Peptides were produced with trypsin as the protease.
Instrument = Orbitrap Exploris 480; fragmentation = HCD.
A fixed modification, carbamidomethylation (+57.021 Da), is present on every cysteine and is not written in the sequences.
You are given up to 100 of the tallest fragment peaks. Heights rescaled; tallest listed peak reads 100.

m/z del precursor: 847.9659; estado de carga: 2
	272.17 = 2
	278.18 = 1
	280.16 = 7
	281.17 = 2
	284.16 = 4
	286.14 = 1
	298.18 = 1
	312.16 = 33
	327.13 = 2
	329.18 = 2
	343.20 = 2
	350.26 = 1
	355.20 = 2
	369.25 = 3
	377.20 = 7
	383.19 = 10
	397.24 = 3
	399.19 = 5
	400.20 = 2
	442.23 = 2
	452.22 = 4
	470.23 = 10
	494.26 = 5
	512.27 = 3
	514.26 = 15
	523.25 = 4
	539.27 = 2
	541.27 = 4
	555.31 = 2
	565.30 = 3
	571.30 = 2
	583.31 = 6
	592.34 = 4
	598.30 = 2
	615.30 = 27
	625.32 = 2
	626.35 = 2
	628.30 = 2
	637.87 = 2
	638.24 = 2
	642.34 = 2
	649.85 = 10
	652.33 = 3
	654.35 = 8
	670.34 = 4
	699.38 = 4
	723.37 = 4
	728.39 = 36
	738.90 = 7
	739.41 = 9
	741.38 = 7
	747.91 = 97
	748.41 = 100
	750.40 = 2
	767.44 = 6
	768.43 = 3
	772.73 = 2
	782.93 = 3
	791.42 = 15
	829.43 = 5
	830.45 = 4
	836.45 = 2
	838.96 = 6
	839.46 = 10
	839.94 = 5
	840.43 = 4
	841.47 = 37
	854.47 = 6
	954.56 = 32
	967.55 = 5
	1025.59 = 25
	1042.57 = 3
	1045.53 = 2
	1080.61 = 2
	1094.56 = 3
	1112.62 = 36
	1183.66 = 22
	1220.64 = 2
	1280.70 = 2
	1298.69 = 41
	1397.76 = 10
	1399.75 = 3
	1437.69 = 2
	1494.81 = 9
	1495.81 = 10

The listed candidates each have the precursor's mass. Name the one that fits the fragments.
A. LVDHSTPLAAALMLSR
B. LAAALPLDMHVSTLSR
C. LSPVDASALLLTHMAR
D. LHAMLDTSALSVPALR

Answer: C
Ion types: b and y; matched: 1 for A, 2 for B, 25 for C and 2 for D.

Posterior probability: 99%
Marked peaks:
mz,ion
377.20,y3
514.26,y4
615.30,y5
728.39,y6
841.47,y7
954.56,y8
1025.59,y9
1112.62,y10
1183.66,y11
592.34,y11(2+)
1298.69,y12
649.85,y12(2+)
1397.76,y13
699.38,y13(2+)
1494.81,y14
747.91,y14(2+)
791.42,y15(2+)
298.18,b3
397.24,b4
512.27,b5
583.31,b6
670.34,b7
741.38,b8
854.47,b9
967.55,b10
1280.70,y12-H2O
738.90,y14-H2O(2+)
739.41,y14-NH3(2+)
280.16,b3-H2O
494.26,b5-H2O
565.30,b6-H2O
652.33,b7-H2O
723.37,b8-H2O
836.45,b9-H2O
369.25,a4
555.31,a6
838.96,prec-H2O(2+)
839.46,prec-NH3(2+)
284.16,internal SPV
286.14,internal VDA
312.16,internal PVD
343.20,internal ASAL
383.19,internal PVDA
399.19,internal SPVD
470.23,internal PVDAS
541.27,internal PVDASA
748.41,y14(2+) M+1
1495.81,y14 M+1